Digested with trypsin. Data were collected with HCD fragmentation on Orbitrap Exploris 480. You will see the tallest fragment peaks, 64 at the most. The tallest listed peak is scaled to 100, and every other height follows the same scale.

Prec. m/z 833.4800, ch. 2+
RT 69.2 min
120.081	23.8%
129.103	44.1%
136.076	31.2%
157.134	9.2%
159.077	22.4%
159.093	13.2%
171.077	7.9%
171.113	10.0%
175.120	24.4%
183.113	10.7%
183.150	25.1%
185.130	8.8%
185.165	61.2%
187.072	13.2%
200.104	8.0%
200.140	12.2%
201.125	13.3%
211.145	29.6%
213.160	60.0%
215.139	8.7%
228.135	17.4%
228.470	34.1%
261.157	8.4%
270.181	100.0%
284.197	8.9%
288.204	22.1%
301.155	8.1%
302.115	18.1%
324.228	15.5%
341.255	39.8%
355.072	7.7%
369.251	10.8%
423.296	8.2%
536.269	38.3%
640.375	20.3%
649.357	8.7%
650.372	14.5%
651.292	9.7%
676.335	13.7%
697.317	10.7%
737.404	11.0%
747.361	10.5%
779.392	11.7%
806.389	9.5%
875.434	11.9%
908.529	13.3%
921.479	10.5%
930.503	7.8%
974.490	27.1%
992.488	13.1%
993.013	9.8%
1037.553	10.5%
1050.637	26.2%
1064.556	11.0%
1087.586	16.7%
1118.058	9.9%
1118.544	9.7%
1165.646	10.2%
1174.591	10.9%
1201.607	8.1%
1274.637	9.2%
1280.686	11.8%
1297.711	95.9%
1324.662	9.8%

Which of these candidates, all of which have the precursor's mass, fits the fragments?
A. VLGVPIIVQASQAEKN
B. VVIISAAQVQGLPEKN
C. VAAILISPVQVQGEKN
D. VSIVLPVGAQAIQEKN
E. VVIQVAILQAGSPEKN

Candidate A, VLGVPIIVQASQAEKN. Per candidate, the matched b and y ions number 11 for A, 1 for B, 2 for C, 1 for D and 1 for E.

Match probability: 99%
Ion assignments: 185.165 (a2), 213.160 (b2), 261.157 (y2), 270.181 (b3), 324.228 (PII internal), 341.255 (a4), 369.251 (b4), 423.296 (VPII internal), 649.357 (y12 2+), 676.335 (y6), 747.361 (y7), 875.434 (y8), 974.490 (y9), 1087.586 (y10), 1280.686 (y12-NH3), 1297.711 (y12)